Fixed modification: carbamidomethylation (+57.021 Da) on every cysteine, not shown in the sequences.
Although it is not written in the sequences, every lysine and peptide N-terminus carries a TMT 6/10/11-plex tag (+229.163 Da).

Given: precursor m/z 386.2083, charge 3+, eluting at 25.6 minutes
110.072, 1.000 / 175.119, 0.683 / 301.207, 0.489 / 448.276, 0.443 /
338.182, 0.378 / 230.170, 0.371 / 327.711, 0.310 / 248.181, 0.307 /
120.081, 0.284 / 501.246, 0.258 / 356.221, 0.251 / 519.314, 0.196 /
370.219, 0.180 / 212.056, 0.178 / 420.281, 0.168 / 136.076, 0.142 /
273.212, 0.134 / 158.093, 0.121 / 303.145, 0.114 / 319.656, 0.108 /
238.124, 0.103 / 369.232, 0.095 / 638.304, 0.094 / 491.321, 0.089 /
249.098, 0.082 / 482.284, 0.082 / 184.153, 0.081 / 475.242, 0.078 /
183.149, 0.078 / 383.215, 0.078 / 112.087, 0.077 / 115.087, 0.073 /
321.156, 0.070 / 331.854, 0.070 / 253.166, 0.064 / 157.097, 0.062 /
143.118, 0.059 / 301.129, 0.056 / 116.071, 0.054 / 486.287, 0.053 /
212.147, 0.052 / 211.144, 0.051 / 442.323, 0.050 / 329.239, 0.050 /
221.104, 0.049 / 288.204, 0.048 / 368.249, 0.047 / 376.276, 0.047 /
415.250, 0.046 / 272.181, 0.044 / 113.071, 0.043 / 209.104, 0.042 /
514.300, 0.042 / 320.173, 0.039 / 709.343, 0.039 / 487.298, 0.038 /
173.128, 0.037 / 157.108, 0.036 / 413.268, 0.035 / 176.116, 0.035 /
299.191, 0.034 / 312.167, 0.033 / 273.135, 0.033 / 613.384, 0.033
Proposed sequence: AFAHYRY (confidence 99%)
Formula: C53[13C]4H78N13[15N]O12
Explained intensity: 52%
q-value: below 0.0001
Species: Synechococcus elongatus
Neutral mass: 1155.603 Da
Residues whose order the peaks leave open: R6-Y7
Annotated peaks:
110.072, 1.000 (imm H) / 175.119, 0.683 (none) / 301.207, 0.489 (b1) / 448.276, 0.443 (b2) /
338.182, 0.378 (y2) / 230.170, 0.371 (whole tag) / 327.711, 0.310 (none) / 248.181, 0.307 (none) /
120.081, 0.284 (imm F) / 501.246, 0.258 (y3) / 356.221, 0.251 (none) / 519.314, 0.196 (b3) /
370.219, 0.180 (none) / 212.056, 0.178 (none) / 420.281, 0.168 (a2) / 136.076, 0.142 (imm Y) /
273.212, 0.134 (a1) / 158.093, 0.121 (none) / 303.145, 0.114 (none) / 319.656, 0.108 (y4^2) /
238.124, 0.103 (none) / 369.232, 0.095 (none) / 638.304, 0.094 (y4) / 491.321, 0.089 (a3) /
249.098, 0.082 (none) / 482.284, 0.082 (none) / 184.153, 0.081 (none) / 475.242, 0.078 (none) /
183.149, 0.078 (none) / 383.215, 0.078 (none) / 112.087, 0.077 (imm R-NH3) / 115.087, 0.073 (none) /
321.156, 0.070 (y2-NH3) / 331.854, 0.070 (none) / 253.166, 0.064 (none) / 157.097, 0.062 (none) /
143.118, 0.059 (none) / 301.129, 0.056 (internal HY) / 116.071, 0.054 (none) / 486.287, 0.053 (none) /
212.147, 0.052 (none) / 211.144, 0.051 (none) / 442.323, 0.050 (none) / 329.239, 0.050 (none) /
221.104, 0.049 (none) / 288.204, 0.048 (none) / 368.249, 0.047 (none) / 376.276, 0.047 (none) /
415.250, 0.046 (none) / 272.181, 0.044 (none) / 113.071, 0.043 (none) / 209.104, 0.042 (internal AH) /
514.300, 0.042 (none) / 320.173, 0.039 (y2-H2O) / 709.343, 0.039 (y5) / 487.298, 0.038 (none) /
173.128, 0.037 (none) / 157.108, 0.036 (none) / 413.268, 0.035 (none) / 176.116, 0.035 (none) /
299.191, 0.034 (none) / 312.167, 0.033 (none) / 273.135, 0.033 (internal HY-CO) / 613.384, 0.033 (none)

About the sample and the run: Organism: Synechococcus elongatus PCC 7942 = FACHB-805. The sample: strain: PCC 7942. Protease used: trypsin. Data acquired on Q Exactive HF.